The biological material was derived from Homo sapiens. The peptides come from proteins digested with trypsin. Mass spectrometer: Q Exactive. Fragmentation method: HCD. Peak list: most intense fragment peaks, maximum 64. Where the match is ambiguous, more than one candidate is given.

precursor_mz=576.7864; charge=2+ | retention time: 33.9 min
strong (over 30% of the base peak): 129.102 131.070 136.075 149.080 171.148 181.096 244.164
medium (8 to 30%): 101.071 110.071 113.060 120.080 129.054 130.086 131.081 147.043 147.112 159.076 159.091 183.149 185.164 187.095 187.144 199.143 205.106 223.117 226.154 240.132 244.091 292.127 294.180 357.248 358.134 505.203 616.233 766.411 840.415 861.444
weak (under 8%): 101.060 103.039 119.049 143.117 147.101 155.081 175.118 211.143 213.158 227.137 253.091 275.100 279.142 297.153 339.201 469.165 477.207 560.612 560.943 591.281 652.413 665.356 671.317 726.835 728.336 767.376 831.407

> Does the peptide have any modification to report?
Negative.

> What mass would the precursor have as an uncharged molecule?
(m/z − 1.00728) × 2 = 1151.558 Da.

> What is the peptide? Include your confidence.
YQDQNFLPK
Confidence in the match: 95%

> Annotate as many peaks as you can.
101.071 immonium Q | 120.080 immonium F | 129.102 y1-H2O+ | 130.086 y1-NH3+ | 136.075 immonium Y | 147.112 y1+ | 226.154 y2-H2O+ | 227.137 y2-NH3+ | 244.164 y2+ | 275.100 b2-NH3+ | 292.127 b2+ | 357.248 y3+ | 358.134 DQN internal | 505.203 DQNF internal | 861.444 y7+

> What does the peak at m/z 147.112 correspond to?
Ion y1+ is the peak at m/z 147.112: the last residue (K), charge 1+.

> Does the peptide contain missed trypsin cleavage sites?
None were missed.

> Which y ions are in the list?
y1, y2, y3 and y7.

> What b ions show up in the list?
b2.